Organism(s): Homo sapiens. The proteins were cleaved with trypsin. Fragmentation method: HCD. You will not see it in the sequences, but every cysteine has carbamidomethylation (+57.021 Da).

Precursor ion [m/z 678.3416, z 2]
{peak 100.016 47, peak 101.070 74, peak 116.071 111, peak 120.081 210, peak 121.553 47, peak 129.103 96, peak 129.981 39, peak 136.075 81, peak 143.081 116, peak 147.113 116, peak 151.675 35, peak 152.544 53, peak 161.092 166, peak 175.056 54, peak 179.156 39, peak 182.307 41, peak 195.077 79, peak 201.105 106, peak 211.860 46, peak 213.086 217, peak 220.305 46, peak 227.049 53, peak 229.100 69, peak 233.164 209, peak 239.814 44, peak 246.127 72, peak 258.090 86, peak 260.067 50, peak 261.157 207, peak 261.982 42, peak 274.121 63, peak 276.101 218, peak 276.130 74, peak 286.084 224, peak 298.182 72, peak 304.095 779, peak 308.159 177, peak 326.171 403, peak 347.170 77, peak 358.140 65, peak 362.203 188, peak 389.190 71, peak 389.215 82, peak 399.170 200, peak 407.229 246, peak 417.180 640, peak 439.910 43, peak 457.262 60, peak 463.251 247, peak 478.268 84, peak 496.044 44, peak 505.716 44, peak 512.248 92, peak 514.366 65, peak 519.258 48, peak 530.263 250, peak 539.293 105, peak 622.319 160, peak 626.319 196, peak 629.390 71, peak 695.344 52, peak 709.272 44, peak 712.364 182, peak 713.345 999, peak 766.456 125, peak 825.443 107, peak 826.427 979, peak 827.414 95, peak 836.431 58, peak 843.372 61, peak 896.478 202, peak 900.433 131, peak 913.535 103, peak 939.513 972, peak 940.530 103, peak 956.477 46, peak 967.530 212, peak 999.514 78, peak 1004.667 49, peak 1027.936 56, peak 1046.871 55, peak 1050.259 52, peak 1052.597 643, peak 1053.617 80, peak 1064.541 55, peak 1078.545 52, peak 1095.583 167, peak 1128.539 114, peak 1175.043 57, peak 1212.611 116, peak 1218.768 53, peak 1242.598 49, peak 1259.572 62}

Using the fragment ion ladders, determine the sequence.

The 2+ precursor ion, m/z 678.3416, has neutral mass 1354.669 Da.

y ions in order from the C-terminus, measured from water plus a proton (19.018):
y1 147.113: +128.095 = K
y2 261.157: +114.044 = N
y3 362.203: +101.046 = T
y4 463.251: +101.048 = T
y5 626.319: +163.068 = Y
y6 713.345: +87.026 = S
y7 826.427: +113.082 = L/I
y8 939.513: +113.086 = L/I
y9 1052.597: +113.084 = L/I
Whole peptide (MH+) minus the last y ion: 303.08 = a stretch of undetermined residues

b ladder (N-terminus first), start = proton (1.007):
b ion 304.095: +303.088 = a stretch of undetermined residues
b ion 417.180: +113.085 = L/I
b ion 530.263: +113.083 = L/I

Partial sequence: [gap 303.088]LLLSYTTNK. Read L as L or I.

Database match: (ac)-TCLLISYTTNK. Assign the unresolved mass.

- (ac)-TC(cam): calculated 303.089, observed 303.088
Peptide mass: 1354.680 Da (calculated).

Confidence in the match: very likely, 90%
Assignments: a1 116.071; y1-H2O 129.103; immonium Y 136.075; y1 147.113; int CL-CO 246.127; y2 261.157; int CL 274.121; a2 276.101; b2-H2O 286.084; b2 304.095; y3 362.203; b3-H2O 399.170; b3 417.180; y4 463.251; b4-H2O 512.248; b4 530.263; y5 626.319; b6-H2O 712.364; y6 713.345; y7 826.427; y8 939.513; y9 1052.597